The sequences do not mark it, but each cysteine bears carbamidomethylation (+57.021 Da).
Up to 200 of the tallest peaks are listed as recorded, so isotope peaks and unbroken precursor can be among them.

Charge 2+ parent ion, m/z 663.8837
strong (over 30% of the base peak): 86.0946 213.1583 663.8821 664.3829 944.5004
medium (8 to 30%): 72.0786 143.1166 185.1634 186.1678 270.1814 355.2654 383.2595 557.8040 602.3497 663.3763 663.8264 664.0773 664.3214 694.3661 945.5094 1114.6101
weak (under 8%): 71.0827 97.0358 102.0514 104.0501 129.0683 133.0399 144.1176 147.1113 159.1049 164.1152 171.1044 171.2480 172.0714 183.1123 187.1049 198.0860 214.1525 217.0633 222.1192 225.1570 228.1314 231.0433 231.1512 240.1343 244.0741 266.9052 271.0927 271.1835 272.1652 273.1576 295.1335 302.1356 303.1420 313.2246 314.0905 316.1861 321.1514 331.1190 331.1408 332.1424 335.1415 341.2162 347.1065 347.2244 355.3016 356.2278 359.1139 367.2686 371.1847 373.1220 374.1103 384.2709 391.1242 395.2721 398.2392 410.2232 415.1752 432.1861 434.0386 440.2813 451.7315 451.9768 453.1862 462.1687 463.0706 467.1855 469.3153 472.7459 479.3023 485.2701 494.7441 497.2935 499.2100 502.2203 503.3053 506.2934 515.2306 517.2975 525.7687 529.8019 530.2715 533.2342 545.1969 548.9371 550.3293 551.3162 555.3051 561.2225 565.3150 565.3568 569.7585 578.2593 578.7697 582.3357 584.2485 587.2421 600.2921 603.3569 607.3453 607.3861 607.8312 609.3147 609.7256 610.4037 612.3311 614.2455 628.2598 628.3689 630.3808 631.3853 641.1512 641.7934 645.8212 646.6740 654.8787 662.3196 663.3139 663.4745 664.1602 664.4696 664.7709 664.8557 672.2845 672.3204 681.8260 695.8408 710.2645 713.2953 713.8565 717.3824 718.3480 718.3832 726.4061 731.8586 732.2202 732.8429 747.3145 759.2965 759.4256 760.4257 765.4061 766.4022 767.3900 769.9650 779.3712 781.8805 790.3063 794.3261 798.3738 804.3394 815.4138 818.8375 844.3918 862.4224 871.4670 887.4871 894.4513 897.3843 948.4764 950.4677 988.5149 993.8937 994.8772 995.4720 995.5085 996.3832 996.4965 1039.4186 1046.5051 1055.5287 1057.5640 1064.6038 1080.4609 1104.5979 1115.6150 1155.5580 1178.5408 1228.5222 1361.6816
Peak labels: 147.1113 (y1 +K), 347.2244 (y3 +TV), 602.3497 (y6 +PGT), 717.3824 (y7 +D), 887.4871 (y9 +GI), 944.5004 (y10 +G), 472.7459 (y10++), 1114.6101 (y12 +GI), 557.8040 (y12++), 607.3453 (y13++ +V), 213.1583 (b2 +LV), 270.1814 (b3 +G), 383.2595 (b4 +I), 440.2813 (b5 +G), 610.4037 (b7 +GI), 479.3023 (b6-H2O), 185.1634 (a2), 654.8787 (prec-H2O++), 663.8821 (prec++), 341.2162 (IGGI internal), 72.0786 (imm V), 86.0946 (imm L/I), 186.1678 (a2 13C), 271.1835 (b3 13C), 603.3569 (y6 13C), 718.3832 (y7 13C), 945.5094 (y10 13C), 1115.6150 (y12 13C)
Sequences that fit:
- LVGIGGIDPGTTVK, probability 0.99
Mods: none; Calculated mass: 1325.7555 Da; Mass error: -2.0 ppm; Share of listed intensity explained: 38%; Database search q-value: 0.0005; Source protein: RRM domain-containing protein (L484_011845, W9S9U8); Observed mass: 1325.753 Da

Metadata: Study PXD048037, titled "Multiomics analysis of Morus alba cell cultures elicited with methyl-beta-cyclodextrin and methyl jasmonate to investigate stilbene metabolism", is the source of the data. The sample is from Morus alba. The sample: material: suspension culture cells; extract: total protein, phenol extraction, tryptic digest; time: 24 h. Proteins were proteolysed with trypsin. Measured on 6550 iFunnel Q-TOF LC/MS (CID).